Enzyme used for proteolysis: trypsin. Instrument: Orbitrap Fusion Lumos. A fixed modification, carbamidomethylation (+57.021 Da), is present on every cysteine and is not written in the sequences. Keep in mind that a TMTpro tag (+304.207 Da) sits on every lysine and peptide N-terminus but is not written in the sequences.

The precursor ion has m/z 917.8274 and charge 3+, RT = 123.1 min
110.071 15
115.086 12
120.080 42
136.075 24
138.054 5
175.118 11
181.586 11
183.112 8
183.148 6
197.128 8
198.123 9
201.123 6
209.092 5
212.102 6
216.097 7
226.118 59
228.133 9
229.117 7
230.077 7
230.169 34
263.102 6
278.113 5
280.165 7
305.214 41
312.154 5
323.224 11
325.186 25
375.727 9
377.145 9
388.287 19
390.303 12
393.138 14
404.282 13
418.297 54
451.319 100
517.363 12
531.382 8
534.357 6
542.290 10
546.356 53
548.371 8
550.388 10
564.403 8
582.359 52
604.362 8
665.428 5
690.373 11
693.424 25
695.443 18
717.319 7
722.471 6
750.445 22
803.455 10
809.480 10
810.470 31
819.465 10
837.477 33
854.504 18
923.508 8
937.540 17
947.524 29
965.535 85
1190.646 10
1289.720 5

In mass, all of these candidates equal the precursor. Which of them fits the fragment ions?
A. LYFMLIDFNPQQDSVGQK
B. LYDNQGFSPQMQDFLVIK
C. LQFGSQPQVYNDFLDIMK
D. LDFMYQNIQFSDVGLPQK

Candidate C.

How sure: confident
Peak identities: F immonium = 120.08, Y immonium = 136.08, int QP-CO = 198.12, int LD-CO = 201.12, int SQ = 216.10, int QP = 226.12, int QV = 228.13, int LD = 229.12, int ND = 230.08, int DF = 263.10, int YN = 278.11, cleaved tag = 305.21, int PQV = 325.19, int NDF = 377.15, a(1) = 390.30, int YND = 393.14, b(1) = 418.30, y(1) = 451.32, b(2) = 546.36, y(2) = 582.36, a(3) = 665.43, b(3) = 693.42, y(3) = 695.44, int PQVYND = 717.32, b(4) = 750.45, a(5) = 809.48, y(4) = 810.47, b(5)-H2O = 819.47, b(5) = 837.48, a(6) = 937.54, b(6)-H2O = 947.52, b(6) = 965.54, b(8) = 1190.65, b(9) = 1289.72